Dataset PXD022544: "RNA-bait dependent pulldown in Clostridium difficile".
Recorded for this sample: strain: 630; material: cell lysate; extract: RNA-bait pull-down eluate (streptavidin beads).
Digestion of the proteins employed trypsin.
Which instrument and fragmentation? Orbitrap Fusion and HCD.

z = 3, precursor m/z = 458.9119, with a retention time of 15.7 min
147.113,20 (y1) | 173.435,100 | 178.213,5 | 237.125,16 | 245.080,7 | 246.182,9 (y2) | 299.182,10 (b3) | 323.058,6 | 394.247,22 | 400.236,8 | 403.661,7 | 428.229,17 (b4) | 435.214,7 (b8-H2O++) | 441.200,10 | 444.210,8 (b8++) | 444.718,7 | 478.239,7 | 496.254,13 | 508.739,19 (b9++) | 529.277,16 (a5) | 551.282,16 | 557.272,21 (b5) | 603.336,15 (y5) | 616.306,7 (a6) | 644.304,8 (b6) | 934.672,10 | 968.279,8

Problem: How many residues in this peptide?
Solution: 12 residues long.

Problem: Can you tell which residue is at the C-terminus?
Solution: Lysine, symbol K.

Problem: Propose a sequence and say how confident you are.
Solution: RAAEESKDEIVK
How sure: 0.99

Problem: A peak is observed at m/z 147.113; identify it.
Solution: It is y1 at m/z 147.113: the last residue (K), charge 1+.

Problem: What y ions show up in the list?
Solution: y1, y2 and y5.

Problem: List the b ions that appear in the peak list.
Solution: b3, b4, b5, b6, b8 and b9.